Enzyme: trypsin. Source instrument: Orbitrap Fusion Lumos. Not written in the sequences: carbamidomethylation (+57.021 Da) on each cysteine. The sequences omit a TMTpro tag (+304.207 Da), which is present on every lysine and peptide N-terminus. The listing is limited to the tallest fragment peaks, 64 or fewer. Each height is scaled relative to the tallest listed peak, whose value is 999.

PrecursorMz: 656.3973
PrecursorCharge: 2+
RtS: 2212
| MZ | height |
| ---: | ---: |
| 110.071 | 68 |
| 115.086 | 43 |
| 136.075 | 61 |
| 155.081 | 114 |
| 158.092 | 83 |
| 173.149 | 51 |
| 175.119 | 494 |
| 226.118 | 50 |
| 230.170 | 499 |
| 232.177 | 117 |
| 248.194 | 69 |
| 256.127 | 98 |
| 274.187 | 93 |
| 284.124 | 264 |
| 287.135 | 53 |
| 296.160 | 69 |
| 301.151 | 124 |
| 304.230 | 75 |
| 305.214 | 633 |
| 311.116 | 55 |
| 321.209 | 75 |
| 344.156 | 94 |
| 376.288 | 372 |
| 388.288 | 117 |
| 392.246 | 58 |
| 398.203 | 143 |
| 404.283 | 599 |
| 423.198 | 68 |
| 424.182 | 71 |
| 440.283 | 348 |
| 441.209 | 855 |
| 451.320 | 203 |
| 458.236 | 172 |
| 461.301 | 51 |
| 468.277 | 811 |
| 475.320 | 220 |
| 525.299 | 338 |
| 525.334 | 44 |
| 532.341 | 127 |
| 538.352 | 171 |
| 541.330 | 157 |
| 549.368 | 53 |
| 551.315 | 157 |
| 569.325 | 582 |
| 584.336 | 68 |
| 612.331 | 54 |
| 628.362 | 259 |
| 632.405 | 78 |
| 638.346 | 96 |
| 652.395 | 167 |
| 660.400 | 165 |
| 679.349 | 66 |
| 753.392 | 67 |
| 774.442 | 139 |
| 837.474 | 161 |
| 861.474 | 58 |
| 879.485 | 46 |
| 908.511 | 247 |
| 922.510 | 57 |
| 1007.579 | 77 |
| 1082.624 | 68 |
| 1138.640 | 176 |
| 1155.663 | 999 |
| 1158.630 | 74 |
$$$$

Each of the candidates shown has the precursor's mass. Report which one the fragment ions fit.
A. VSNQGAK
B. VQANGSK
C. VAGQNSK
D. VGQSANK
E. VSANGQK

Selected: C, VAGQNSK.

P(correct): 0.99
Peak annotations: 305.214 (intact tag), 376.288 (a1), 404.283 (b1), 451.320 (y1), 475.320 (b2), 532.341 (b3), 538.352 (y2), 632.405 (a4), 652.395 (y3), 660.400 (b4), 774.442 (b5), 837.474 (y5), 861.474 (b6), 908.511 (y6)